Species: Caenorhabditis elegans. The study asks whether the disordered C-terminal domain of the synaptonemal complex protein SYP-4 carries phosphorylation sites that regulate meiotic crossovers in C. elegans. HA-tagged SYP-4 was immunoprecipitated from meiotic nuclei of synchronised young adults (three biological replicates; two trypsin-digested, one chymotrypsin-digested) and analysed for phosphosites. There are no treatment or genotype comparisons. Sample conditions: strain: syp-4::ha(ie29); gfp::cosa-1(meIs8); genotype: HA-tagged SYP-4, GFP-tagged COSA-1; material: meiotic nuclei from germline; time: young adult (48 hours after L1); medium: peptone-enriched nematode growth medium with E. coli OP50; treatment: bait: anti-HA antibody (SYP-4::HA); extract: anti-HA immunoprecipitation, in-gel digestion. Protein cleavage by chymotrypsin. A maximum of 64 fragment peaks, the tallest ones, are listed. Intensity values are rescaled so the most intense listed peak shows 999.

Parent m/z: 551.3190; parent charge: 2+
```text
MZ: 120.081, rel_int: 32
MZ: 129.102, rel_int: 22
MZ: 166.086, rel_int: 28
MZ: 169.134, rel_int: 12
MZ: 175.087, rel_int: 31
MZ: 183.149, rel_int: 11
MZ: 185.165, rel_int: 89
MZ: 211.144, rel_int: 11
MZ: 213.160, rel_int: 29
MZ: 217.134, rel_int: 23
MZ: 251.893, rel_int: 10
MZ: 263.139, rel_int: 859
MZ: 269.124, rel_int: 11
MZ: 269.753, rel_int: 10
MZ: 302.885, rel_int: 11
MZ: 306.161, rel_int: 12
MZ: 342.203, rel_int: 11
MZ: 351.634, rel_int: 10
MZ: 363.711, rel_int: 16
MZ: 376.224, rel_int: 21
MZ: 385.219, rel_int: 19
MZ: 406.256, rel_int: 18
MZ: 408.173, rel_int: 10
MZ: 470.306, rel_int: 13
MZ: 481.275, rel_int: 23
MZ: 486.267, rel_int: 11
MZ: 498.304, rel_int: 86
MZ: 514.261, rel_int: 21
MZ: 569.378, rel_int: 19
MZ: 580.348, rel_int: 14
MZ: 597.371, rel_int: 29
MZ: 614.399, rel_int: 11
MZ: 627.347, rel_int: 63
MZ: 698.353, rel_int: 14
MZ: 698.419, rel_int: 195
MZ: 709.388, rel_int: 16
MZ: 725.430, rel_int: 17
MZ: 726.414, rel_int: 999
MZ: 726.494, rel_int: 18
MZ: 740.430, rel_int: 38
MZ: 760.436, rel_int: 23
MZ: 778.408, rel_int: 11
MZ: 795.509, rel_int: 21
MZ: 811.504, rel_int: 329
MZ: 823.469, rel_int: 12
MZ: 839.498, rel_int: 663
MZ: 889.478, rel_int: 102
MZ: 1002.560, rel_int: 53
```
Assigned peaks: immonium F at 120.081; y1 at 166.086; internal-LP-CO at 183.149; a2 at 185.165; internal-LP at 211.144; b2 at 213.160; y2 at 263.139; b3 at 342.203; b6²⁺ at 363.711; y3 at 376.224; internal-ERV at 385.219; a4 at 470.306; b4-NH3 at 481.275; b4 at 498.304; internal-ERVE at 514.261; a5 at 569.378; b5-NH3 at 580.348; b5 at 597.371; a6 at 698.419; b6-NH3 at 709.388; b6 at 726.414; y6 at 760.436; a7 at 811.504; b7 at 839.498; y7 at 889.478; y8 at 1002.560
Suggested sequence: VLERVELPF (0.99)
Calculated mass: 1100.6230 Da
Precursor error: +0.4 ppm
Explained intensity: 90%
Bond coverage: 8 of 8
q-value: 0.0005
From protein: Vitellogenin-6 (vit-6, P18948)
Observed mass: 1100.623 Da